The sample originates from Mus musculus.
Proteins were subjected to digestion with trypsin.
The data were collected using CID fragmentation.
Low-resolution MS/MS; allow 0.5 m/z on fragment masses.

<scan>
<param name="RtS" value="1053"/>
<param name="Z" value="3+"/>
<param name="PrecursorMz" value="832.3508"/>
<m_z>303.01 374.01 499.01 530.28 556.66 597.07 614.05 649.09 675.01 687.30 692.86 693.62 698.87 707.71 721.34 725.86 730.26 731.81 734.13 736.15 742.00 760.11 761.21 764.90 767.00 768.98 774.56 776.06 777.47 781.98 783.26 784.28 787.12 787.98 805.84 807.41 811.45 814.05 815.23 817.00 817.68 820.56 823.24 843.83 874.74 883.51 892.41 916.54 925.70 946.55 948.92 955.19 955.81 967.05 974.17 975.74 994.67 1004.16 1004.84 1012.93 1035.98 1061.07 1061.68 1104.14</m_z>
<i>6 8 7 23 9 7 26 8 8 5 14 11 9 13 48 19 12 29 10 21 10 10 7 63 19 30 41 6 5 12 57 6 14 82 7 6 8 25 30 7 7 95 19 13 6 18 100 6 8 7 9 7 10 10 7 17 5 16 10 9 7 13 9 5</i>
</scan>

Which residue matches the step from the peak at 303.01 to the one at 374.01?
For a gap of 71.00, the match is alanine (A), with residue mass 71.04.

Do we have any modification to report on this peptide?
Yes. Modification(s): acetylation on the N-terminus, phosphorylation on S6 and a TMT 6/10/11-plex tag on K22.

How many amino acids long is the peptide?
The peptide is 22 residues long.

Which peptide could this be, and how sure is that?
{"(ac)-MEANGS(ph)PGTSGSANDSQHDPGK(tmt)": 0.99}

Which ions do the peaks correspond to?
b2 (303.01); b3 (374.01); y3 (530.28); b11 2+ or y8 2+ (556.66); y9 2+ or b6-H3PO4 (614.05); y12 2+ (721.34); y20 3+ (731.81); y13 2+ (764.90); y14 2+ (815.23); y15 2+ (843.83); y16-H2O 2+ (883.51); y16 2+ (892.41); y17-H2O 2+ or b9 (967.05); y17 2+ (975.74); y18 2+ (1004.84); y19 2+ (1061.68)

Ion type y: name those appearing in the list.
y3, y12, y13, y14, y15, y16, y17, y18, y19 and y20.